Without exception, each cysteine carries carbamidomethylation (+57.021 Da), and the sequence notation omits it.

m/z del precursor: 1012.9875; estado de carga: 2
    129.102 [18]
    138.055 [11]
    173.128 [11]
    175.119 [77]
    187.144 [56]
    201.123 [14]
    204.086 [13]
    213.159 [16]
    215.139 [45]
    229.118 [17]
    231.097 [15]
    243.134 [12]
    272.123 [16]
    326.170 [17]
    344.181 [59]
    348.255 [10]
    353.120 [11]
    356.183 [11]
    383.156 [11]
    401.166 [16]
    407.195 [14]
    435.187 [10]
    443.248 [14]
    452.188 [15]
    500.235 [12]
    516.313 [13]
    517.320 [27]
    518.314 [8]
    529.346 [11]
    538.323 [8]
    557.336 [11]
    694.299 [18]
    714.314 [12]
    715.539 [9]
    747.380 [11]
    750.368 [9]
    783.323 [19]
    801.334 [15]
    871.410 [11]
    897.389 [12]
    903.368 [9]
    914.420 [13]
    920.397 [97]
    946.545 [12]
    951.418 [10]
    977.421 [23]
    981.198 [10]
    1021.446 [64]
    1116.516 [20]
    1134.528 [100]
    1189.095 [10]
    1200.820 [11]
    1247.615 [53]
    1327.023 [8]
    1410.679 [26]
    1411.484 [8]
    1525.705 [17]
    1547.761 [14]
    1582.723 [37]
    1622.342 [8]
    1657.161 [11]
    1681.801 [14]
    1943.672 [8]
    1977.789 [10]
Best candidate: TLEVGDYILTPEMCVER
Estimated probability: 99%
PTMs: only the fixed ones
Formula: C87H141N21O30S2
Calculated mass: 2023.9595 Da
Precursor mass error: +0.5 ppm
Intensity explained: 62%
Protein: DNA repair endonuclease XPF (ERCC4, Q92889)
Position in protein: 710-726
Protein's organism: Homo sapiens
Precursor neutral mass: 2023.960 Da
Marked peaks: 175.119 = y1, 694.299 = y5, 920.397 = y7, 1021.446 = y8, 1134.528 = y9, 1247.615 = y10, 1410.679 = y11, 1525.705 = y12, 1582.723 = y13, 1681.801 = y14, 215.139 = b2, 344.181 = b3, 443.248 = b4, 903.368 = y7-NH3, 1116.516 = y9-H2O, 326.170 = b3-H2O, 187.144 = a2, 201.123 = internal-EV-CO, 229.118 = internal-EV, 243.134 = internal-LE, 272.123 = internal-VGD, 401.166 = internal-EVGD, 435.187 = internal-VGDY

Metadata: The biological material was derived from Homo sapiens. Fragment ions were generated by HCD.